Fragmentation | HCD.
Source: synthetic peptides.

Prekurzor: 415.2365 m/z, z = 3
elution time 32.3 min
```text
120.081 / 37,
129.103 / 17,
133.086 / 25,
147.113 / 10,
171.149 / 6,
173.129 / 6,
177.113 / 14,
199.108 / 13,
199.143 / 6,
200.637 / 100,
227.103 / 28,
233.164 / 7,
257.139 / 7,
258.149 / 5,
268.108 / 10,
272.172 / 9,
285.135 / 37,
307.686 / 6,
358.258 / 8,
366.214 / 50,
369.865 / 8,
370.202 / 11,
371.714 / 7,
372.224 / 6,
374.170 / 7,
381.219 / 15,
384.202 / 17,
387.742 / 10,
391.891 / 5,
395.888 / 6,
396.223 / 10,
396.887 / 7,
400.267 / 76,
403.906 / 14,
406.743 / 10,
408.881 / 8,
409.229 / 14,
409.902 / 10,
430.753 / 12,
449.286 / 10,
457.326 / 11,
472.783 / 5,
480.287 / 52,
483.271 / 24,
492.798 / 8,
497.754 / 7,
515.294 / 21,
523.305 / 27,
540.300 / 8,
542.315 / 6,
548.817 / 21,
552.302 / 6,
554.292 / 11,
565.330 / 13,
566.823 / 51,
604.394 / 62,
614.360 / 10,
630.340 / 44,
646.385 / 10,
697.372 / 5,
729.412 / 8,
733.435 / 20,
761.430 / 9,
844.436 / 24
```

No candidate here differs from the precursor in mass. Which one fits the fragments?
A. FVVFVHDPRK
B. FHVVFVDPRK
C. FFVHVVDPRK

FHVVFVDPRK, choice B. The b and y ion matches total 8 for A, 18 for B and 11 for C.

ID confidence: 99%
Explained peaks: 200.64 y3++; 400.27 y3; 480.29 y8++; 366.21 y9+++; 630.34 b5; 285.14 b2; 120.08 imm. F; 483.27 b4; 844.44 b7; 515.29 y4; 548.82 y9++; 384.20 b3; 129.10 y1-H2O; 381.22 y6++; 409.23 p-H2O+++; 430.75 y7++; 147.11 y1; 614.36 y5; 761.43 y6; 729.41 b6; 257.14 a2; 199.14 int. VV; 307.69 y5++; 171.15 int. VV-CO; 258.15 y4++